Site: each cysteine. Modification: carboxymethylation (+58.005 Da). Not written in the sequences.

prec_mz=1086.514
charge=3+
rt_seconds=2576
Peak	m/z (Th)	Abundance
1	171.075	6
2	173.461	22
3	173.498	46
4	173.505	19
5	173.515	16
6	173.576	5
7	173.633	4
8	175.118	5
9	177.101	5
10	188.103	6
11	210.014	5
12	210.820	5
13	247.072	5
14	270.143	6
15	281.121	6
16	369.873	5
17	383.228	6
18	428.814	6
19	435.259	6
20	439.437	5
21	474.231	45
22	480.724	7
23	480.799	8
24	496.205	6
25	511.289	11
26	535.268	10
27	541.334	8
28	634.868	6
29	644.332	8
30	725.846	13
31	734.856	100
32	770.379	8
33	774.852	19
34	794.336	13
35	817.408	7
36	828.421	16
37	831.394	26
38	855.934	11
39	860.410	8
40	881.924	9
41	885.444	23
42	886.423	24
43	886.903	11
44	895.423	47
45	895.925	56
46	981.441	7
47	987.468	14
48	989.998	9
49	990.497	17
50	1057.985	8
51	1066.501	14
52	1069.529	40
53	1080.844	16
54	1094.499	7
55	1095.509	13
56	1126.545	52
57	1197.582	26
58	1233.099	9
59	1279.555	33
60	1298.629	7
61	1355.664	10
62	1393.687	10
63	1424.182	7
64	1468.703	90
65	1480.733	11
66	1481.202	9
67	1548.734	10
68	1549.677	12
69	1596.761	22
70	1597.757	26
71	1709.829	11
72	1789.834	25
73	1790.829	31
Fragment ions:
  175.118 y1+
  474.231 y4+
  644.332 y6+
  828.421 y8+
  885.444 y9+
  1069.529 y11+
  535.268 y11++
  1126.545 y12+
  1197.582 y13+
  1298.629 y14+
  1355.664 y15+
  1468.703 y16+
  734.856 y16++
  770.379 y17++
  1596.761 y18+
  1709.829 y19+
  989.998 y22++
  171.075 b2+
  794.336 b9+
  1279.555 b14+
  774.852 b17++
  831.394 b18++
  1789.834 b20+
  895.423 b20++
  1066.501 b24++
  725.846 y16-H2O++
  886.423 b20-H2O++
  886.903 b20-NH3++
  1057.985 b24-NH3++
  1080.844 precursor-NH3+++
  270.143 internal P(+15.99)GV
  383.228 internal P(+15.99)GVL
  511.289 internal P(+15.99)GVLGA
  895.925 b20++ isotope
  990.497 y22++ isotope
  1597.757 y18+ isotope
  1790.829 b20+ isotope
Peptide: GP(+15.99)SGPP(+15.99)GPDGNKGEP(+15.99)GVLGAP(+15.99)GTAGPSGPSGLP(+15.99)GER - 10%; else GPSGP(+15.99)P(+15.99)GPDGNKGEP(+15.99)GVLGAP(+15.99)GTAGPSGPSGLP(+15.99)GER - 10%; else GPSGPP(+15.99)GP(+15.99)DGNKGEP(+15.99)GVLGAP(+15.99)GTAGPSGPSGLP(+15.99)GER - 10%
Too few site-determining ions to place the modification firmly.

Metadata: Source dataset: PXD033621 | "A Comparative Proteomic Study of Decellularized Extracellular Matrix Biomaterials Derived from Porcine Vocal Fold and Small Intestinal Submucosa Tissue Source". The biological material was derived from Sus scrofa. Sample details: material: vocal fold; treatment: native (not decellularized). The peptides come from proteins digested with trypsin. MS instrument: Orbitrap Fusion.